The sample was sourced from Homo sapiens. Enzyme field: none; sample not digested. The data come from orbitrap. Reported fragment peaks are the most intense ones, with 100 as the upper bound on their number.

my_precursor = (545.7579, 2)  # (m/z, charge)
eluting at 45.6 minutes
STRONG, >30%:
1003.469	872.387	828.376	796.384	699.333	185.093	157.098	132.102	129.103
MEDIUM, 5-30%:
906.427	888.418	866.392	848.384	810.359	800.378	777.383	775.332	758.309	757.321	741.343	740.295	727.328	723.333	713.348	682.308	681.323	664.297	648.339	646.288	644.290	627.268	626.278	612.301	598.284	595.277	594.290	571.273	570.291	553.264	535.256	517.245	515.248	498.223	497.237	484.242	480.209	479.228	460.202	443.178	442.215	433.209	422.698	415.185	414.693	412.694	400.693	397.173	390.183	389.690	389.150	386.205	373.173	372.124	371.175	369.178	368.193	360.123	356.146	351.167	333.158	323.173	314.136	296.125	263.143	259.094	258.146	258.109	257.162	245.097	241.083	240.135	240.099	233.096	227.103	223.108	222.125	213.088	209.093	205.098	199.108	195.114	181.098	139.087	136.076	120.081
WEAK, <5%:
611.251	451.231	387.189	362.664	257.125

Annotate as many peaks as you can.
132.102 is y1, 263.143 is y2, 648.339 is y5, 777.383 is y6, 906.427 is y7, 185.093 is b2, 314.136 is b3, 443.178 is b4, 571.273 is b5, 699.333 is b6, 828.376 is b7, 414.693 is b7²⁺, 480.209 is b8²⁺, 888.418 is y7-H2O, 296.125 is b3-H2O, 553.264 is b5-H2O, 681.323 is b6-H2O, 682.308 is b6-NH3, 810.359 is b7-H2O, 157.098 is a2, 415.185 is a4, 800.378 is a7, 356.146 is PEE internal, 368.193 is EKQ-H2O internal, 369.178 is EEK-H2O internal, 386.205 is EKQ internal, 387.189 is EEK internal, 389.150 is QEM internal, 484.242 is PEEK internal, 515.248 is EEKQ internal, 517.245 is KQEM internal, 612.301 is PEEKQ internal, 741.343 is PEEKQE internal

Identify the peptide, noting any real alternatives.
SPEEKQEML, 0.99

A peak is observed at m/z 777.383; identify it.
m/z 777.383: y6, the last 6 residues (EKQEML), charge 1+.

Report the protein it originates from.
V-type proton ATPase subunit H (ATP6V1H, Q9UI12), residues 58 to 66.

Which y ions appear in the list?
y1, y2, y5, y6 and y7.